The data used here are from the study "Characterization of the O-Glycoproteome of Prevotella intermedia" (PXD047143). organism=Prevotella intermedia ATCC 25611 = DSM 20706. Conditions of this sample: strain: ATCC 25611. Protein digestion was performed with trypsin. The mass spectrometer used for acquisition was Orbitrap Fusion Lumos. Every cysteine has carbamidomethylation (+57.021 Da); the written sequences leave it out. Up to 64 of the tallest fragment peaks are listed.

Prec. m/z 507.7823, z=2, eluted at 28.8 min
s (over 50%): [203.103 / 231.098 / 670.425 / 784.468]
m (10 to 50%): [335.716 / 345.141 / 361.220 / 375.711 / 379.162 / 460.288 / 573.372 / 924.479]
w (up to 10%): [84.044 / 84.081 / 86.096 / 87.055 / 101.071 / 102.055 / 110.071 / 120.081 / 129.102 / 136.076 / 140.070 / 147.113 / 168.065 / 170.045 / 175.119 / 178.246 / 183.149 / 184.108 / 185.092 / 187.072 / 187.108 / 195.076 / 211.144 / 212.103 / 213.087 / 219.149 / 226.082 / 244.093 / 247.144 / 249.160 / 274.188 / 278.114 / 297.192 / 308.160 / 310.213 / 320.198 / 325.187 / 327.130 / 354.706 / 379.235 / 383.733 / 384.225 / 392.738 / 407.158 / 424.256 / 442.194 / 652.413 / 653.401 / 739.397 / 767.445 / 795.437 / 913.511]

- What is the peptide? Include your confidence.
  TENPLVSVR
Confidence in the match: 0.99

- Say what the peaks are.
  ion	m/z
y6	670.43
y7	784.47
a2	203.10
b2	231.10
y4	460.29
y6^2	335.72
y3	361.22
y5	573.37
b3	345.14
imm N	87.06
y1	175.12
imm L/I	86.10
y7^2	392.74
internal EN-H2O	226.08
internal PL-CO	183.15
internal PL	211.14
internal NPL	325.19
imm E	102.06
y7-NH3	767.45
b2-H2O	213.09
b3-H2O	327.13
internal EN	244.09
y6-NH3	653.40
imm E-H2O	84.04
y8	913.51
y7-H2O^2	383.73
internal NP	212.10
y2	274.19
y7-NH3^2	384.23
internal NPLV	424.26
b4	442.19
internal NP-CO	184.11
internal PLV	310.21
internal VS	187.11
y6-H2O	652.41

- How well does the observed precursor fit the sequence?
  Expected m/z 507.7826; deviation -0.5 ppm.

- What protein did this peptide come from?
  Sugar transporter (CTM59_00725, A0A2M8TL88), residues 127 to 135; the same sequence is also encoded elsewhere (other genes: 11).

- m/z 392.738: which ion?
  m/z 392.738 is y7^2: the last 7 residues (NPLVSVR), charge 2+.